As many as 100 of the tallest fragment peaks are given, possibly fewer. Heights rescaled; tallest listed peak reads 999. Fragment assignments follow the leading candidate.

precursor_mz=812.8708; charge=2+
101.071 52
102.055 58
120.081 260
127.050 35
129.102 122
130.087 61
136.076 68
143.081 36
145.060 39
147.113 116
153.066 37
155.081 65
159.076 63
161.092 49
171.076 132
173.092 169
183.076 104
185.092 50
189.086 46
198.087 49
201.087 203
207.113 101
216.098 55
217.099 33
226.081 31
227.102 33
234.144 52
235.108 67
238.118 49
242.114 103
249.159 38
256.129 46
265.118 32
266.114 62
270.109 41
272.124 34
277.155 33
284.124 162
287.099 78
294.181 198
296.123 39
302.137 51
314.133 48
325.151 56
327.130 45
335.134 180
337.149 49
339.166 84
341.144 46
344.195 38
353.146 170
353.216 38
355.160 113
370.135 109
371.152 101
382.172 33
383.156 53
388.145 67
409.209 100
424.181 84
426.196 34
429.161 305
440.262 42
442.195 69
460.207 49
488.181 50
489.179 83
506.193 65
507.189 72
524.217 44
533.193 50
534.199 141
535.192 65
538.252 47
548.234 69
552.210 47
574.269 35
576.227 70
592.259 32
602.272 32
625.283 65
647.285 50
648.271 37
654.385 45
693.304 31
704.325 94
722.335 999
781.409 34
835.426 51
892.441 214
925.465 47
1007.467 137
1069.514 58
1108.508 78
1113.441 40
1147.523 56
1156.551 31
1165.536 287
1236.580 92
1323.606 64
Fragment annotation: 102.055 (a1); 120.081 (imm F); 129.102 (y1-H2O); 130.087 (y1-NH3); 147.113 (y1); 159.076 (int(SA)); 161.092 (int(TS-CO)); 171.076 (int(TS-H2O)); 173.092 (a2); 183.076 (b2-H2O); 185.092 (int(PS)); 189.086 (int(TS)); 198.087 (int(SAG-H2O)); 201.087 (b2); 216.098 (int(SAG)); 277.155 (y2-NH3); 284.124 (b3-H2O); 294.181 (y2); 296.123 (int(PSE-H2O)); 302.137 (b3); 314.133 (int(PSE)); 371.152 (b4-H2O); 409.209 (y3); 429.161 (int(PSED)); 442.195 (b5-H2O); 460.207 (b5); 538.252 (y4); 574.269 (y11-H2O++); 576.227 (int(PSEDF)); 625.283 (y5); 704.325 (y6-H2O); 722.335 (y6); 835.426 (y7); 892.441 (y8); 1007.467 (y9); 1108.508 (y10); 1147.523 (y11-H2O); 1165.536 (y11); 1236.580 (y12); 1323.606 (y13)
Ranking:
1. EATSAGTDGLPSEDFK (prob. 0.99)
Modifications: none; Elemental formula: C68H105N17O29; Mass error: +0.4 ppm; Intensity explained: 59%; Bonds covered: 14 of 15; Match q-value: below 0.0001; Observed mass: 1623.727 Da; Order not shown by the fragments: E1-A2

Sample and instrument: Organism of origin: Drosophila melanogaster. Protein cleavage by trypsin. Which instrument and fragmentation? Q Exactive and HCD.